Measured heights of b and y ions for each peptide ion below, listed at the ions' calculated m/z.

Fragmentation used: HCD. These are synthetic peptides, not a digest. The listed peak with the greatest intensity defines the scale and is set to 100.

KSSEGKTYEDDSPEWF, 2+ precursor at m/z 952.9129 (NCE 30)
166.0863 23 y1
216.1343 20 b2
352.1656 88 y2
578.2609 63 y4
617.3253 36 b6
665.2930 29 y5
712.8124 22 b13^2
777.3337 100 b14^2
881.4363 21 b8
1010.4789 16 b9
1240.5328 24 b11
1327.5648 54 b12

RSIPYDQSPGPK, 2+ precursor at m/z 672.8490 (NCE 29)
147.1128 2 y1
244.1404 4 b2
244.1656 35 y2
301.1870 11 y3
357.2245 27 b3
366.6874 1 b6^2
398.2398 100 y4
430.7167 1 b7^2
454.2773 1 b4
474.2327 3 b8^2
485.2718 15 y5
494.7404 3 y9^2
551.2698 2 b10^2
551.2824 2 y10^2
613.3304 55 y6
617.3406 7 b5
728.3574 5 y7
732.3675 89 b6
860.4261 16 b7
891.4207 3 y8
947.4581 73 b8
988.4734 30 y9
1044.5109 2 b9
1101.5323 37 b10
1188.5895 8 y11

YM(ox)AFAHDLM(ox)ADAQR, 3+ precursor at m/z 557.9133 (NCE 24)
175.1190 1 y1
280.6430 1 y5^2
303.1775 1 y2
311.1060 18 b2
354.1607 2 y6^2
369.1574 2 b6^2
374.2146 6 y3
382.1431 5 b3
410.7027 2 y7^2
426.6709 7 b7^2
468.2162 1 y8^2
483.2129 4 b8^2
489.2416 4 y4
529.2115 1 b4
536.7457 6 y9^2
556.7306 6 b9^2
560.2787 11 y5
572.2642 9 y10^2
592.2492 1 b10^2
600.2487 1 b5
645.7984 15 y11^2
649.7626 2 b11^2
681.3170 100 y12^2
685.2812 1 b12^2
707.3141 7 y6
737.3076 1 b6
749.3105 1 b13^2
754.8347 20 y13^2
820.3982 3 y7
852.3345 1 b7
935.4251 3 y8
965.4186 1 b8
1072.4840 1 y9
1112.4540 1 b9
1143.5211 1 y10

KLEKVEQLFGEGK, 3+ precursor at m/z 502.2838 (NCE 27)
147.1128 11 y1
204.1343 53 y2
242.1863 4 b2
269.1370 4 y5^2
325.6790 4 y6^2
333.1768 3 y3
364.2211 6 b6^2
371.2289 9 b3
390.1983 31 y4
428.2504 7 b7^2
484.7924 13 b8^2
499.3239 3 b4
537.2667 66 y5
558.3266 3 b9^2
567.8113 16 y10^2
586.8373 3 b10^2
598.3923 5 b5
632.3326 36 y11^2
650.3508 33 y6
651.3586 24 b11^2
679.8694 8 b12^2
688.8746 100 y12^2
727.4349 6 b6
778.4094 12 y7
855.4935 6 b7
907.4520 16 y8
968.5775 4 b8
1006.5204 8 y9

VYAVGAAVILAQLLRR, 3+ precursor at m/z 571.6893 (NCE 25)
175.1190 1 y1
263.1390 16 b2
334.1761 9 b3
433.2445 1 b4
541.3638 1 y9^2
576.8824 2 y10^2
612.4009 2 y11^2
640.9117 31 y12^2
690.4459 25 y13^2
725.9645 100 y14^2
807.4961 17 y15^2

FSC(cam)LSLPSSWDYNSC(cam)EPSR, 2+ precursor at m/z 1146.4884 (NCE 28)
175.1190 2 y1
235.1077 1 b2
262.1510 1 y2
359.2037 17 y3
395.1384 16 b3
488.2463 4 y4
508.2224 10 b4
595.2545 11 b5
648.2770 4 y5
708.3385 14 b6
735.3090 7 y6
792.8228 16 y13^2
849.3519 17 y7
849.3649 17 y14^2
979.4553 1 b9
1012.4153 12 y8
1029.4382 3 y17^2
1127.4423 14 y9
1313.5215 9 y10
1400.5536 6 y11
1487.5856 4 y12
1584.6383 100 y13
1697.7224 4 y14
1784.7544 6 y15

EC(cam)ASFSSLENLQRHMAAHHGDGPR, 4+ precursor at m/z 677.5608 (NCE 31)
175.1190 26 y1
272.1717 25 y2
290.0805 35 b2
319.6539 18 y6^2
329.1932 86 y3
361.1176 4 b3
388.1833 19 y7^2
459.2205 10 y9^2
501.2416 32 y5
524.7407 8 y10^2
566.2781 14 y15^3
593.2701 10 y11^2
609.2923 18 y16^3
638.3005 31 y6
646.9870 17 y17^3
671.3207 15 y12^2
675.9977 42 y18^3
705.0083 100 y19^3
735.3500 13 y13^2
754.0311 56 y20^3
775.3594 14 y7
783.0418 50 y21^3
791.8920 6 y14^2
806.7208 40 y22^3
846.3965 14 y8
848.9135 16 y15^2
913.4348 17 y16^2
917.4337 19 y9
969.9768 9 y17^2
1013.4929 19 y18^2
1057.0089 23 y19^2
1130.5431 9 y20^2

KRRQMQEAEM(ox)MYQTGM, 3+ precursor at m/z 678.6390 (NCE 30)
150.0583 60 y1
207.0798 49 y2
308.1275 29 y3
436.1860 4 y4
479.2560 6 b7^2
579.2958 25 b9^2
652.8135 62 b10^2
718.3338 100 b11^2
799.8654 83 b12^2
863.8947 87 b13^2
914.4186 9 b14^2
942.9293 28 b15^2

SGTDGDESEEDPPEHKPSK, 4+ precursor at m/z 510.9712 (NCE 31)
145.0608 4 b2
147.1128 3 y1
246.1084 2 b3
298.6794 1 y5^2
307.1714 4 y8^3
331.1976 7 y3
361.1354 4 b4
411.7271 13 y7^2
418.1569 2 b5
459.2926 2 y4
460.2534 100 y8^2
517.7669 9 y9^2
533.1838 7 b6
582.2882 16 y10^2
596.3515 2 y5
599.2587 4 y16^3
646.8095 10 y11^2
662.2264 3 b7
690.3255 13 y12^2
822.4468 9 y7
919.4996 8 y8

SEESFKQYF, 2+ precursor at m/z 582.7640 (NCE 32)
166.0863 58 y1
217.0819 100 b2
329.1496 18 y2
346.1245 15 b3
418.6929 1 b7^2
433.1565 7 b4
457.2082 5 y3
580.2249 5 b5
585.3031 19 y4
708.3199 6 b6
732.3715 9 y5
819.4036 17 y6
836.3785 33 b7
948.4462 16 y7
999.4418 9 b8

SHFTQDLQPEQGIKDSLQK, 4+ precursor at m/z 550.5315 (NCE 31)
147.1128 17 y1
225.0982 12 b2
275.1714 2 y2
301.1401 2 b5^2
358.6536 8 b6^2
372.1666 11 b3
414.8945 12 y11^3
473.2143 7 b4
475.2875 5 y4
479.2249 1 b8^2
495.2754 2 y13^3
508.7904 8 y9^2
537.2705 4 b14^3
573.3117 15 y10^2
590.3144 6 y5
601.2729 6 b5
621.8381 100 y11^2
685.8674 5 y12^2
716.2998 51 b6
742.4094 3 y13^2
829.3839 14 b7
831.4935 2 y7
888.5149 6 y8
1016.5735 3 y9